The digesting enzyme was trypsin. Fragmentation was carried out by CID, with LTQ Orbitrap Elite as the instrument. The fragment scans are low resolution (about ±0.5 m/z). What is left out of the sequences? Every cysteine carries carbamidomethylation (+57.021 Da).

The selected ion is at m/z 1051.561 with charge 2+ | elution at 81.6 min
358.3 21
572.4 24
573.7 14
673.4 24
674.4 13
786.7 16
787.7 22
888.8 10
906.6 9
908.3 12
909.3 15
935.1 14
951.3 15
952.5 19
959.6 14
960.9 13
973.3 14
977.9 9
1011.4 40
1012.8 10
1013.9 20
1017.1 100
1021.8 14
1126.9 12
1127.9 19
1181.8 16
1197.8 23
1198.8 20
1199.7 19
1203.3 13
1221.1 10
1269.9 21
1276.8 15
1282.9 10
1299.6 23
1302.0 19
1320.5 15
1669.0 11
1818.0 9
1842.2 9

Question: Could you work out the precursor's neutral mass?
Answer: Multiplying (m/z − 1.00728) by 2 gives a neutral mass of 2101.107 Da.

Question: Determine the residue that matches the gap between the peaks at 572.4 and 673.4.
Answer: Observed 101.0, residue mass 101.0, matched to threonine (T).

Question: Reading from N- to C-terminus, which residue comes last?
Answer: K = lysine.

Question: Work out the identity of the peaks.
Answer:
mz,ion
358.3,y4
572.4,y6
673.4,y7
786.7,y8
1012.8,y10
1197.8,y12
909.3,y18++
1669.0,y17-NH3
959.6,y19++ or b10-NH3
674.4,y7 13C
1198.8,y12 13C

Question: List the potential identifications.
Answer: AITMSDNTAANLLLTTIGGPK, probability 99%

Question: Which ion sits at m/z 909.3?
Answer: The ion y18++ accounts for m/z 909.3: the last 18 residues (MSDNTAANLLLTTIGGPK), charge 2+.

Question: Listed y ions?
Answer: y4, y6, y7, y8, y10, y12 and y18.

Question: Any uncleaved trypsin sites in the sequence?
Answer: Zero missed sites.